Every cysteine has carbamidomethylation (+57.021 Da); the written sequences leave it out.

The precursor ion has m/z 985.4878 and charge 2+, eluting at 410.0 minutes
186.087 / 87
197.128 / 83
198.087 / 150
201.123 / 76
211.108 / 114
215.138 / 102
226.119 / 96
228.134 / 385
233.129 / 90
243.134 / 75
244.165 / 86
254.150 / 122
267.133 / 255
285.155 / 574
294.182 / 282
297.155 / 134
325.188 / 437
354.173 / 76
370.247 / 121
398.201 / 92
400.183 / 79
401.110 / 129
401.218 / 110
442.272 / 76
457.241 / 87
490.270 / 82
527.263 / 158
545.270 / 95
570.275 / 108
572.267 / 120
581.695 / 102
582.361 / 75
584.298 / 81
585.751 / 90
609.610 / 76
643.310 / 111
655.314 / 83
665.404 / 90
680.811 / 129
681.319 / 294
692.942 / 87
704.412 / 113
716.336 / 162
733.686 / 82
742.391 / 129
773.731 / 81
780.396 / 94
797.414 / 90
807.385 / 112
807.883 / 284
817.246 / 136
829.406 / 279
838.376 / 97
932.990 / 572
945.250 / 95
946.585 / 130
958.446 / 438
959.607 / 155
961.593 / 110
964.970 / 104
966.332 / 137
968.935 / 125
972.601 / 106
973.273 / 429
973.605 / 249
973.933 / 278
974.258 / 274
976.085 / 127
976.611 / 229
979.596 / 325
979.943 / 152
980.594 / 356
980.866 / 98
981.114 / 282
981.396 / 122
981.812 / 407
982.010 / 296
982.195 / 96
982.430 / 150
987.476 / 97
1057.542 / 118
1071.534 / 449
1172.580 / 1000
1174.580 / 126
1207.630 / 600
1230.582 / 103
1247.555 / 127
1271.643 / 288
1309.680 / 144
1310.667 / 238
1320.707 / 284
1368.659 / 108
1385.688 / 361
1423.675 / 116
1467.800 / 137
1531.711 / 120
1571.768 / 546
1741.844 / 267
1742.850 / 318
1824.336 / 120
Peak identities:
y2+: 294.182
y3+: 457.241
y4+: 572.267
y5+: 643.310
y6+: 742.391
y7+: 829.406
y8+: 958.446
y9+: 1071.534
y10+: 1172.580
y11+: 1271.643
y12+: 1385.688
y14+: 1571.768
y16+: 1741.844
b2+: 228.134
b3+: 285.155
b6+: 584.298
b8+: 797.414
y9-H2O++: 527.263
y12-NH3+: 1368.659
b2-NH3+: 211.108
b7-NH3+: 681.319
b8-NH3+: 780.396
b13-NH3+: 1309.680
int(GENV): 400.183
y16+ isotope: 1742.850
Rank 1: VQGLGENVTIESVADYFK at M+1
Posterior probability: 0.90
Could also be: -
Modifications: none | Elemental formula: C88H137N21O30 | Monoisotopic mass: 1967.9840 Da | Backbone bonds with an ion: 14 of 17 | Protein: RNA-binding protein FUS (FUS, P35637) | Measured neutral mass: 1968.961 Da (M+1 peak)

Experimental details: The sample was prepared from Homo sapiens. Conditions of this sample: material: cell lysate tryptic digest; method: 1D RP UHPLC-MS/MS, 600 min gradient. Fragmented by HCD.